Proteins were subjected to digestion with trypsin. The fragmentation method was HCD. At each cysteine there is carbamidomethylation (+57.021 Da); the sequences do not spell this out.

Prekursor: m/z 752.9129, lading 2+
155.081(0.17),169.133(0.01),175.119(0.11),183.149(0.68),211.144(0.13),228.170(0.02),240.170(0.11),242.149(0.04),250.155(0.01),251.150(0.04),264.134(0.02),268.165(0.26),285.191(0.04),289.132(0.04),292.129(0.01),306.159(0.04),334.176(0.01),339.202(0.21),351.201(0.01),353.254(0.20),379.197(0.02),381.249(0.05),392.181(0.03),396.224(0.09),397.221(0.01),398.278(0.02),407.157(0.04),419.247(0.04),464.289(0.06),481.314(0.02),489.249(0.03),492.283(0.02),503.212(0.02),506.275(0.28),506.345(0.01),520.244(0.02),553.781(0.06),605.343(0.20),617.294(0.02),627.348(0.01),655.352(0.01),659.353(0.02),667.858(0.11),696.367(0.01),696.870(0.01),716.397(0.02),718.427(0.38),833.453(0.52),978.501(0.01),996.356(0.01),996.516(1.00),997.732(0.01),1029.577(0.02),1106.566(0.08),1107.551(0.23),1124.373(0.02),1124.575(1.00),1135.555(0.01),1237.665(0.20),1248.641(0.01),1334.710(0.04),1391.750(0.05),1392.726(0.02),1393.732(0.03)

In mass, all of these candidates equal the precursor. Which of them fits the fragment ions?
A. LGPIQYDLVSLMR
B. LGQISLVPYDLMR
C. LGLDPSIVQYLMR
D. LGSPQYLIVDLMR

Answer: A

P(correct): 0.99
Labelled peaks: 155.081 is int(GP), 175.119 is y1, 183.149 is int(PI-CO), 211.144 is int(PI), 240.170 is a3, 242.149 is int(IQ), 250.155 is b3-H2O, 264.134 is int(QY-CO), 268.165 is b3, 289.132 is y2-NH3, 292.129 is int(QY), 306.159 is y2, 339.202 is int(PIQ), 351.201 is y6-NH3(2+), 353.254 is a4, 381.249 is b4, 392.181 is int(YDL), 396.224 is int(GPIQ), 407.157 is int(QYD), 419.247 is y3, 489.249 is y4-NH3, 492.283 is b5-NH3, 506.275 is y4, 553.781 is y9-H2O(2+), 605.343 is y5, 617.294 is int(PIQYD), 659.353 is y11-NH3(2+), 667.858 is y11(2+), 696.367 is y12(2+), 696.870 is y12(2+) M+1, 718.427 is y6, 833.453 is y7, 978.501 is y8-H2O, 996.516 is y8, 1106.566 is y9-H2O, 1107.551 is y9-NH3, 1124.575 is y9, 1237.665 is y10, 1334.710 is y11